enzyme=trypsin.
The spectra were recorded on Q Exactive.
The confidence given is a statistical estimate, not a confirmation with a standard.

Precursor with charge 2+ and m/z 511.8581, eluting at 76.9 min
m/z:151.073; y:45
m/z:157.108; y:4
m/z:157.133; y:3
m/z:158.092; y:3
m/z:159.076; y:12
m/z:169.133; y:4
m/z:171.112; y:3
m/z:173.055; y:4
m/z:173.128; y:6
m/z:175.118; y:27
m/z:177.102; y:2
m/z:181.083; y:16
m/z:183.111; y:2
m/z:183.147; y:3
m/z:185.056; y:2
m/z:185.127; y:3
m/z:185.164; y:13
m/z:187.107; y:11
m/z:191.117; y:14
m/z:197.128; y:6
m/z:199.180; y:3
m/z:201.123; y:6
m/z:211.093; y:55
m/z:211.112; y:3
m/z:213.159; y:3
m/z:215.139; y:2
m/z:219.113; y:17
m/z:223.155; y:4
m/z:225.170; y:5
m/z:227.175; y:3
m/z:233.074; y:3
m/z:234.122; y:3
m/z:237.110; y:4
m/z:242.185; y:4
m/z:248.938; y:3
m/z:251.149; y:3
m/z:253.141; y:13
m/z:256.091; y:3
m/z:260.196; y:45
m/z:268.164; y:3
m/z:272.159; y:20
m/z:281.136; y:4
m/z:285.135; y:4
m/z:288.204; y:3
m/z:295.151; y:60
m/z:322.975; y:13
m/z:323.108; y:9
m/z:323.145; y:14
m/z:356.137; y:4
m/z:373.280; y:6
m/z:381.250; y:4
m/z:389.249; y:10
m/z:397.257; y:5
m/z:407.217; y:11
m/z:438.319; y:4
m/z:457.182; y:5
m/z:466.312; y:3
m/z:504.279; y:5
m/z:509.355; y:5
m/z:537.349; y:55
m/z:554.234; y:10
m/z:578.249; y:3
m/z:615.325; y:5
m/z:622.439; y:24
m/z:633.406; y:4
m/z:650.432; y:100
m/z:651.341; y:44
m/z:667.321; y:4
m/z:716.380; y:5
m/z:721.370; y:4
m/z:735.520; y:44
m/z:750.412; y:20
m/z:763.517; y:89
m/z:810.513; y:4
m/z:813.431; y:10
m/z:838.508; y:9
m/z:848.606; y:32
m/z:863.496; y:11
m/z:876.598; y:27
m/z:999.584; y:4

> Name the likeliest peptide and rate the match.
RIPVALLIK (98%)

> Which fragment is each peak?
242.185 (y2-H2O) | 260.196 (y2) | 268.164 (internal PVA) | 373.280 (y3) | 381.250 (internal IPVA) | 438.319 (a4) | 466.312 (b4) | 509.355 (a5) | 537.349 (b5) | 622.439 (a6) | 633.406 (b6-NH3) | 650.432 (b6) | 735.520 (a7) | 763.517 (b7) | 848.606 (a8) | 876.598 (b8)

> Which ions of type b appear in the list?
b4, b5, b6, b7 and b8.

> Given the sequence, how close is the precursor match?
Theoretical m/z = 511.8579, thus error = +0.5 ppm.